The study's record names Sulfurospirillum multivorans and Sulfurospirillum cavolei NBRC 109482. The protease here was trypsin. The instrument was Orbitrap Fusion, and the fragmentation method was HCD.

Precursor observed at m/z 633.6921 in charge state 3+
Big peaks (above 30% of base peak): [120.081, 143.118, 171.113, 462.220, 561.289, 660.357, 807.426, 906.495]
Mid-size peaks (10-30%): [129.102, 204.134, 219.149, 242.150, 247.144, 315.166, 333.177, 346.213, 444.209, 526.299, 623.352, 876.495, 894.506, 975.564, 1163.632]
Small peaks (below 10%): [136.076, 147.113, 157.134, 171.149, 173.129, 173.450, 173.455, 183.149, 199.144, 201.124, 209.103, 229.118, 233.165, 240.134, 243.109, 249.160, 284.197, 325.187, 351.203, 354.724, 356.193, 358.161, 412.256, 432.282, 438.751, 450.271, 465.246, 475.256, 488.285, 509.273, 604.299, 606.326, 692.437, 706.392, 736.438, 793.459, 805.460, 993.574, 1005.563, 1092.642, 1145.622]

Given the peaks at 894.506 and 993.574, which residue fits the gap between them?
The residue mass of valine (V) is 99.068, which matches the gap of 99.068.

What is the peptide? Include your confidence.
{"AVLQNPLGTVVFVVEEGK": "99%"}

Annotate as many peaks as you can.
{"147.11": "y1", "204.13": "y2", "333.18": "y3", "462.22": "y4", "561.29": "y5", "660.36": "y6", "807.43": "y7", "906.50": "y8", "1005.56": "y9", "1163.63": "y11", "171.11": "b2", "284.20": "b3", "412.26": "b4", "526.30": "b5", "623.35": "b6", "736.44": "b7", "793.46": "b8", "894.51": "b9", "993.57": "b10", "1092.64": "b11", "129.10": "y1-H2O", "315.17": "y3-H2O", "444.21": "y4-H2O", "1145.62": "y11-H2O", "509.27": "b5-NH3", "606.33": "b6-NH3", "876.50": "b9-H2O", "975.56": "b10-H2O", "143.12": "a2", "171.15": "VV-CO internal", "173.13": "TV-CO internal", "199.14": "VV internal", "201.12": "TV internal", "219.15": "VF-CO internal", "229.12": "VE internal", "242.15": "LQ internal", "243.11": "QN internal", "247.14": "VF internal", "325.19": "NPL internal", "346.21": "VVF internal", "356.19": "LQN internal", "358.16": "VEE internal", "475.26": "FVVE internal", "120.08": "immonium F"}

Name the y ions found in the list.
y1, y2, y3, y4, y5, y6, y7, y8, y9 and y11.

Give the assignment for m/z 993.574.
That's b10 at m/z 993.574, in other words the first 10 residues (AVLQNPLGTV), charge 1+.